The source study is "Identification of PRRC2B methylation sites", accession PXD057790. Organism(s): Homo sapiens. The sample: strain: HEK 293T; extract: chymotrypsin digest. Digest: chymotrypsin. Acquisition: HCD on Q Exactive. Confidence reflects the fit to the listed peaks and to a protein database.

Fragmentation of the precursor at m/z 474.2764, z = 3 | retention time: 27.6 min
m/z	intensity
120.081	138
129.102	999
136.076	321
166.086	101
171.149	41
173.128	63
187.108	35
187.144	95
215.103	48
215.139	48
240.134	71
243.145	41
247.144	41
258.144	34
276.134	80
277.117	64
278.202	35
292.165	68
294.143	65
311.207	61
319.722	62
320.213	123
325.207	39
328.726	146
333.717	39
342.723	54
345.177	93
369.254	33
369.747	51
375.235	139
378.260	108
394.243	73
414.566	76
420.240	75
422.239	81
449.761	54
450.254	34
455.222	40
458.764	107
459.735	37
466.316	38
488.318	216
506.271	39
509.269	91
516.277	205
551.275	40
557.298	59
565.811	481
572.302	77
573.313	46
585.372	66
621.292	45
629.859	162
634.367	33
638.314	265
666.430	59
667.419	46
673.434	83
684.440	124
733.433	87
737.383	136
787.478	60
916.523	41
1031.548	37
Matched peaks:
- 166.086: y1
- 294.143: y2
- 422.239: y3
- 638.314: y5
- 737.383: y6
- 243.145: b2
- 585.372: b5
- 684.440: b6
- 342.723: b6 2+
- 276.134: y2-H2O
- 277.117: y2-NH3
- 621.292: y5-NH3
- 466.316: b4-H2O
- 666.430: b6-H2O
- 667.419: b6-NH3
- 333.717: b6-H2O 2+
- 345.177: internal SEK
- 120.081: immonium F
Plausible peptides:
1. KNKITVVSEKQF: 99%
Theoretical neutral mass: 1419.8086 Da
Precursor error: -0.8 ppm
Cleavages seen: 7 of 11
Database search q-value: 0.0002
Organism: Homo sapiens
Measured neutral mass: 1419.807 Da
Order taken from the database: K1-N2, K3-T5, S8-E9
Looks chimeric with: YKVDENGKISRL [z=3] - b2 292.165, y3 375.235, y4 488.318, y6 673.434, y7 787.478, y8 916.523, y9 1031.548